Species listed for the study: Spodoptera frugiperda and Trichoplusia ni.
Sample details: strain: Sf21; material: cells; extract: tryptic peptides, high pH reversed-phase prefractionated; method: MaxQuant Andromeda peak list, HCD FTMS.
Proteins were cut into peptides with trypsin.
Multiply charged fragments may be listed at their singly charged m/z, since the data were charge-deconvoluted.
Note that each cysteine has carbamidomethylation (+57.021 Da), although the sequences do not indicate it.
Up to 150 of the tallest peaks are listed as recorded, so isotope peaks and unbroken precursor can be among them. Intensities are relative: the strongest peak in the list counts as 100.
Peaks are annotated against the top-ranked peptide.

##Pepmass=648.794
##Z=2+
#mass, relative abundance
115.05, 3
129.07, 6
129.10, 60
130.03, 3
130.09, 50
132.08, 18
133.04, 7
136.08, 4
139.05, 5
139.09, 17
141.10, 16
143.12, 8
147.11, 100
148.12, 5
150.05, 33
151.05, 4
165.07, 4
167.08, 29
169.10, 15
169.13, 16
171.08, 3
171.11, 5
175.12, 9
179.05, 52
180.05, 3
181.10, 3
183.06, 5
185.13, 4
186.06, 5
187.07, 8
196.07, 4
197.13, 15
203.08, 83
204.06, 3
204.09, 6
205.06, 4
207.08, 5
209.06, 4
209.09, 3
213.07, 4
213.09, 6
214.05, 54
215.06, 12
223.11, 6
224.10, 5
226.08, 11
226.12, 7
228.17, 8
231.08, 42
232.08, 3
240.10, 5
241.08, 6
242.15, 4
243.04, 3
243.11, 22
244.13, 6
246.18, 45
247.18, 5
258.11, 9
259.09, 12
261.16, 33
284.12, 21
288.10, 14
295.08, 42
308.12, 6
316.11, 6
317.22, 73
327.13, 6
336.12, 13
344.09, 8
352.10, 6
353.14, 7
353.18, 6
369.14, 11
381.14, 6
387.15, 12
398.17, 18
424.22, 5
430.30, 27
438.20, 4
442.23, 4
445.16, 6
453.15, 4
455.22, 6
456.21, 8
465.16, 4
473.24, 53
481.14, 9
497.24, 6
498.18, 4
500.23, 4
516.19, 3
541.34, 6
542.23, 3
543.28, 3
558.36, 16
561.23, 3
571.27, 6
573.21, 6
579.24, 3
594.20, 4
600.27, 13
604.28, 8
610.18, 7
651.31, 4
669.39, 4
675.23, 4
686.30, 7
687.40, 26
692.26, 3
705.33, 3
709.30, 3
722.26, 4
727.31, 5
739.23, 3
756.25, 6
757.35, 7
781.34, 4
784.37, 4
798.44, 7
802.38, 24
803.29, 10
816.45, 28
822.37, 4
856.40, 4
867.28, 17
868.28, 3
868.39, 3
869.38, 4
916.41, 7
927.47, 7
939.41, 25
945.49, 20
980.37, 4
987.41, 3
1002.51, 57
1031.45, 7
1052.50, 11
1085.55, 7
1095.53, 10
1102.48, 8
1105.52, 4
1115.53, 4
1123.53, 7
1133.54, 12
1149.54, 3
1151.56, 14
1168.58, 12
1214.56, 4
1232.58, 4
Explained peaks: y1-H2O at 129.10; y1-NH3 at 130.09; y1 at 147.11; y1 M+1 at 148.12; y2-H2O at 228.17; b2-CH4SO at 231.08; b2-CH4SO M+1 at 232.08; y2 at 246.18; y2 M+1 at 247.18; b3-CH4SO at 288.10; b2 at 295.08; internal-GEE at 316.11; y3 at 317.22; b3 at 352.10; internal-EEQ-H2O at 369.14; internal-EEQ at 387.15; y4 at 430.30; internal-EQIA at 442.23; internal-GEEE at 445.16; a4 at 453.15; b4 at 481.14; internal-EEQI at 500.23; internal-EEEQ at 516.19; y5-NH3 at 541.34; y5 at 558.36; b5 at 610.18; y6-H2O at 669.39; b6-CH4SO at 675.23; y6 at 687.40; b6 at 739.23; y7-H2O at 798.44; b7-CH4SO at 803.29; y7 at 816.45; b7 at 867.28; y8-H2O at 927.47; y8 at 945.49; b8 at 980.37; b9-CH4SO at 987.41; y9 at 1002.51; y10-CH4SO at 1085.55; y10 at 1149.54
Peptide candidates:
* M(ox)M(ox)GEEEQIAVK - 99%
Modifications: oxidation on M1 and oxidation on M2 | Chemical formula: C52H89N13O21S2 | Calculated monoisotopic mass: 1295.5737 Da | Intensity explained: 42% | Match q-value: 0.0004 | Protein match: Nucleolar protein 14 homolog (LOC118270217, A0A9R0D6I3) | Observed mass: 1295.573 Da